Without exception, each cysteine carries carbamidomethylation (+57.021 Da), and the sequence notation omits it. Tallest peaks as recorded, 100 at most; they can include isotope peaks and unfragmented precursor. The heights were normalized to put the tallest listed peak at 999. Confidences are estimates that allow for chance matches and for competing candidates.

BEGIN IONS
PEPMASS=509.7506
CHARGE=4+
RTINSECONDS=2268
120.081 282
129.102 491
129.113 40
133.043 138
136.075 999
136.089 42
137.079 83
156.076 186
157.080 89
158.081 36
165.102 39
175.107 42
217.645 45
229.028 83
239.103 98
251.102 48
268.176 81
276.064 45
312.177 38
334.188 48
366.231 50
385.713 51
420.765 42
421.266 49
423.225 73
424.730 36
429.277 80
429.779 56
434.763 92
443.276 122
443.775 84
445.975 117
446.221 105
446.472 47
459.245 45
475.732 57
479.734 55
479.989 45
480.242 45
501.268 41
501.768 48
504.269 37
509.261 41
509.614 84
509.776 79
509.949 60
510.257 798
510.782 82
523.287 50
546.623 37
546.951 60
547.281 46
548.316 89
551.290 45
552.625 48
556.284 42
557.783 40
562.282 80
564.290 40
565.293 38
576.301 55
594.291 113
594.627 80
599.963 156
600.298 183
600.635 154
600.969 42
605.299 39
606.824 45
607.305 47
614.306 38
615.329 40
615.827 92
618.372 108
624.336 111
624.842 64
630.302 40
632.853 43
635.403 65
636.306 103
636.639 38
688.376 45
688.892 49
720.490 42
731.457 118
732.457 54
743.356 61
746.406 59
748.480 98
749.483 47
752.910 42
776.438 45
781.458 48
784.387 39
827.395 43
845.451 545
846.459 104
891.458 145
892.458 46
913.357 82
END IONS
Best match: KRPPGVLHCTTKFCDYG
Confidence in the match: 0.99
PTMs: only the fixed ones | Calculated mass: 2034.9768 Da | Protein match: 2',3'-cyclic-nucleotide 3'-phosphodiesterase (CNP, P09543) | Residues: 244-260
Annotation: y2 at 239.103, b6 at 635.403, b7 at 748.480, b8++ at 443.276, b9++ at 523.287, b11++ at 624.336, b12++ at 688.376, b15+++ at 599.963, b2-NH3 at 268.176, b6-NH3 at 618.372, b7-NH3 at 731.457, b7-NH3++ at 366.231, b8-NH3++ at 434.763, b11-H2O++ at 615.329, b11-NH3++ at 615.827, b13-H2O++ at 752.910, F immonium at 120.081, R immonium at 129.113, C(cam) immonium at 133.043, Y immonium at 136.075, Y immonium isotope at 137.079, b8++ isotope at 443.775, b15+++ isotope at 600.298, b15+++ 2nd isotope at 600.635, b15+++ 3rd isotope at 600.969, b11++ isotope at 624.842, b7-NH3 isotope at 732.457, b7 isotope at 749.483

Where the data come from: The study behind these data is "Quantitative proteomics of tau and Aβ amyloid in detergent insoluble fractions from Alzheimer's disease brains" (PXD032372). Taxonomy: Homo sapiens. The sample: material: frontal cortex; clinical group: Alzheimer's disease. Proteolytic enzyme: Lys-N. Recorded with HCD fragmentation (instrument: Orbitrap Eclipse).